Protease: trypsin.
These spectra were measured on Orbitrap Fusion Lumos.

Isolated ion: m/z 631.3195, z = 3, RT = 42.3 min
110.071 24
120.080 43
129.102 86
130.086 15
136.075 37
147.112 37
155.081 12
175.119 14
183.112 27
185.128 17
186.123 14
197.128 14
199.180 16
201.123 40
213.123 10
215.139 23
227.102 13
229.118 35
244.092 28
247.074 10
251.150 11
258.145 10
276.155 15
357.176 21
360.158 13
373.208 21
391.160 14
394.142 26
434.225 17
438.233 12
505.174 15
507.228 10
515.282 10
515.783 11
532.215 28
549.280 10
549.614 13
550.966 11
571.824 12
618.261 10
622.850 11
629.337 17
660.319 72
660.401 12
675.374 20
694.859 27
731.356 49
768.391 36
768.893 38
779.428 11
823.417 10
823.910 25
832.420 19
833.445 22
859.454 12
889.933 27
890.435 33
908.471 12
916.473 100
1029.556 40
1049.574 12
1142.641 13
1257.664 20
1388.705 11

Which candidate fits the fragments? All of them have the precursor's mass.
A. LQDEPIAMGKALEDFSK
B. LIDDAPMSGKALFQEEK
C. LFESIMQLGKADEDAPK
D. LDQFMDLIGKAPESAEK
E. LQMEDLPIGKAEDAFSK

Answer: D
b and y ion matches: 4 for A, 4 for B, 2 for C, 20 for D and 2 for E.

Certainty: 99%
Explained peaks: 120.080: imm(F), 129.102: y1-H2O, 130.086: y1-NH3, 147.112: y1, 186.123: internal-GK, 201.123: a2, 227.102: internal-PE, 229.118: b2, 244.092: internal-DQ, 247.074: internal-MD, 258.145: y2-H2O, 276.155: y2, 357.176: b3, 360.158: internal-MDL, 391.160: internal-DQF, 394.142: internal-FMD, 434.225: y4, 507.228: internal-FMDL, 515.282: y10^2, 515.783: y10^2 iso1, 571.824: y11^2, 618.261: b5-NH3, 629.337: y12^2, 660.319: y6, 694.859: y13^2, 731.356: y7, 768.391: y14^2, 768.893: y14^2 iso1, 823.417: y15-H2O^2, 823.910: y15-NH3^2, 832.420: y15^2, 859.454: y8, 889.933: y16^2, 890.435: y16^2 iso1, 916.473: y9, 1029.556: y10, 1142.641: y11, 1257.664: y12, 1388.705: y13